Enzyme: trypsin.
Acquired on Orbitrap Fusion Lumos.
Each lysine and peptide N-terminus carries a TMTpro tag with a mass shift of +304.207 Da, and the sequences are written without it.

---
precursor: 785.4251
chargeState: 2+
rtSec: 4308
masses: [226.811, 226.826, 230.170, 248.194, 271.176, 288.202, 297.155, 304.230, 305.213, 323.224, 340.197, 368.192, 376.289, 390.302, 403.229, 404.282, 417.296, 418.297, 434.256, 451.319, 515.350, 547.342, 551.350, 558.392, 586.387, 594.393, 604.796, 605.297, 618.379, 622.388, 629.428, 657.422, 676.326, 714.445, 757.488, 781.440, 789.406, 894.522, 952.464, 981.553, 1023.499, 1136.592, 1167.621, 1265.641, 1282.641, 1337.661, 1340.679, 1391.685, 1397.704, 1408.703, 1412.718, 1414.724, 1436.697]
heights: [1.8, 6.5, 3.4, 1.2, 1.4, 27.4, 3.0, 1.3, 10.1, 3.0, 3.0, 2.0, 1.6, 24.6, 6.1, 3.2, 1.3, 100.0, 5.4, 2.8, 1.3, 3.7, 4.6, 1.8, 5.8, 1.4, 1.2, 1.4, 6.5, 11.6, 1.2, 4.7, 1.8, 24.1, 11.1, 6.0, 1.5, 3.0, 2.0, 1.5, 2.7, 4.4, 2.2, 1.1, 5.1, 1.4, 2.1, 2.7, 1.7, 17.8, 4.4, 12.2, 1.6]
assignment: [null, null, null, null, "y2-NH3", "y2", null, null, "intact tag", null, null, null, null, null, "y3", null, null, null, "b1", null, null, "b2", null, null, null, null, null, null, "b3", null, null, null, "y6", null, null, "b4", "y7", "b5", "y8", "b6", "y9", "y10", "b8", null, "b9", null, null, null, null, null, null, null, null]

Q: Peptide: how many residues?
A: Length: 11 residues.

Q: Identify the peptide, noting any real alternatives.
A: ELAYLSADDLR (prob. 99%)

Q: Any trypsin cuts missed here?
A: None present.

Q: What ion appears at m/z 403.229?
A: Peak at m/z 403.229, assigned y3: the last 3 residues (DLR), charge 1+.

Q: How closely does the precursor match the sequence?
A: A theoretical m/z of 785.4258 puts the error at -0.9 ppm.